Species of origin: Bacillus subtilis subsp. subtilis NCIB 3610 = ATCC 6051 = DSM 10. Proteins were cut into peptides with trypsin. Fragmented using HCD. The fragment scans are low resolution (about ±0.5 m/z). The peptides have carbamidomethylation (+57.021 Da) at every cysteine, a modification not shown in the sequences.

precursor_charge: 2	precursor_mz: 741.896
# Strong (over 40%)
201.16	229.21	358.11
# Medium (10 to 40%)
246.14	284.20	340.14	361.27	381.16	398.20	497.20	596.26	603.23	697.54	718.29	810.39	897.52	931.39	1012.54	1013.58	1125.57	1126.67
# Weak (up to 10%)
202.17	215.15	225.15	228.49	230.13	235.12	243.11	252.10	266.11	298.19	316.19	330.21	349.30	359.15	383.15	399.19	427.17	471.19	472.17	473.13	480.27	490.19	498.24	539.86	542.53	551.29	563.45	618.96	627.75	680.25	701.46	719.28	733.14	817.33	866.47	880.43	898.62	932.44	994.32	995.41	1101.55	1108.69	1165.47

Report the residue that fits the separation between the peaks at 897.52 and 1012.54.
The peaks are 115.02 apart, matching aspartate (D) with residue mass 115.03.

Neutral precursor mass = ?
By the relation M = (m/z − 1.00728) × 2, M is 1481.777 Da.

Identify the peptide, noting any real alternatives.
DLELDSLTVVNHK
Reliability: high

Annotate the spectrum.
a2	201.16
b2	229.21
y2-18	266.11
y2	284.20
a3	330.21
b3-18	340.14
y6(2+)	349.30
b3	358.11
b3 M+1	359.15
y3-17	381.16
y3	398.20
y3 M+1	399.19
b4	471.19
y4-17	480.27
y4	497.20
y4 M+1	498.24
y10(2+)	563.45
y5	596.26
y11(2+)	627.75
y6	697.54
y7	810.39
y8-17	880.43
y8	897.52
y8 M+1	898.62
y9-17	995.41
y9	1012.54
y9 M+1	1013.58
y10	1125.57
y10 M+1	1126.67

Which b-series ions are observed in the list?
b2, b3 and b4.